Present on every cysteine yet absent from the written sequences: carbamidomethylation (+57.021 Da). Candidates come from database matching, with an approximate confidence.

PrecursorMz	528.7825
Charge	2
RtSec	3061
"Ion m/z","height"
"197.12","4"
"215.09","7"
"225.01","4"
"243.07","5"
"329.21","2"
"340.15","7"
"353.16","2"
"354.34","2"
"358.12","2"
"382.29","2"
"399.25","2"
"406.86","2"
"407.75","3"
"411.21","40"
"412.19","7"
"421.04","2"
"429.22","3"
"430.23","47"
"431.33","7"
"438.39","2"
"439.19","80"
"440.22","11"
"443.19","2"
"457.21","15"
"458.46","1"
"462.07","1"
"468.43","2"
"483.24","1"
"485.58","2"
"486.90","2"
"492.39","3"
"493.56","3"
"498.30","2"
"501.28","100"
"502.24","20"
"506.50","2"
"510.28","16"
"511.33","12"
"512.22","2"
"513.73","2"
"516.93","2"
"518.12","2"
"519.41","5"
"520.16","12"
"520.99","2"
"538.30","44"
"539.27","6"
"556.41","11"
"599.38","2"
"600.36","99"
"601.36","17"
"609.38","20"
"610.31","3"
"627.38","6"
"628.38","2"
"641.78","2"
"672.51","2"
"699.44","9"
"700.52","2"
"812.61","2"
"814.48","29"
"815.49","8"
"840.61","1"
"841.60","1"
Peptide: EIDVVAPGEK
How sure: 99%
PTMs: none
Calculated mass: 1055.5499 Da
Precursor mass error: +0.5 ppm
Explained intensity: 78%
Bond coverage: 5 of 9
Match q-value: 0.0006
Species: Thermaerobacillus caldiproteolyticus
Order not shown by the fragments: E1-I2, P7-K10
Peak assignments:
a2: 215.09
b2: 243.07
b3-H2O: 340.15
b3: 358.12
y8++: 407.75
a4: 429.22
y4: 430.23
y4 isotope: 431.33
b4-H2O: 439.19
b4-H2O isotope: 440.22
b4: 457.21
y5: 501.28
y5 isotope: 502.24
b5-H2O: 538.30
b5-H2O isotope: 539.27
b5: 556.41
y6: 600.36
y6 isotope: 601.36
b6-H2O: 609.38
b6-H2O isotope: 610.31
b6: 627.38
b6 isotope: 628.38
y7: 699.44
y7 isotope: 700.52
y8: 814.48
y8 isotope: 815.49

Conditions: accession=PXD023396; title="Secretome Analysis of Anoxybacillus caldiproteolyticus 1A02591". Species of origin: Thermaerobacillus caldiproteolyticus. Sample details: strain: 1A02591; material: culture supernatant (secretome); medium: casein medium (0.3% casein, 0.2% yeast extract, artificial seawater, pH 7.5); time: 12 h growth at 55°C; extract: TCA/acetone precipitated proteins, trypsin digest; genome: JAEILW000000000. The protein sample was treated with trypsin for digestion. Fragment spectra were generated by CID and measured on LTQ Orbitrap Elite. Low-resolution MS/MS; allow 0.5 m/z on fragment masses.